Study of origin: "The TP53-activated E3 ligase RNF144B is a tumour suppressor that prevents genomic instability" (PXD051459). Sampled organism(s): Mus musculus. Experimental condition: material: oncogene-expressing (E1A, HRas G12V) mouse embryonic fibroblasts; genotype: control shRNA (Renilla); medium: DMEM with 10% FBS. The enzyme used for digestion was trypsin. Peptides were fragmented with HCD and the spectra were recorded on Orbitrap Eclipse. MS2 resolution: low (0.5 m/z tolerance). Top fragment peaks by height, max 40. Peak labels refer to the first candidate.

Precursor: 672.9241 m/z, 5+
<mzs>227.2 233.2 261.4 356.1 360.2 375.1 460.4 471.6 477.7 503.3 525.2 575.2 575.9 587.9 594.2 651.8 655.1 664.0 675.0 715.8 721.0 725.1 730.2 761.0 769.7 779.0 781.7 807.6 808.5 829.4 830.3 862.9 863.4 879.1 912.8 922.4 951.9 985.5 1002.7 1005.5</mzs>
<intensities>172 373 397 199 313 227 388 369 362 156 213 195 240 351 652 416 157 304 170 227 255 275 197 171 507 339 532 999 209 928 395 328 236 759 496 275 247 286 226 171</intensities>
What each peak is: 460.4 is y4+ | 922.4 is y8+ | 769.7 is y13++ | 525.2 is b4+ | 575.2 is b9++ | 725.1 is b12++ | 781.7 is b13++ | 862.9 is b14++ | 912.8 is b15++
Peptide call: RRPDHPEFNPTTLYVPEEFLNSC[Carbamidomethyl]TPGMR
Probability: 90%
Competing matches: nothing close
PTMs: carbamidomethylation on C23; Precursor error: +0.8 ppm; Intensity explained: 23%; Bond coverage: 8 of 27; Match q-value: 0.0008; Neutral mass: 3359.584 Da; Order not fixed by the main ion series: R1-D4, H5-N9, P10-T12, P16-L20, N21-T24, P25-R28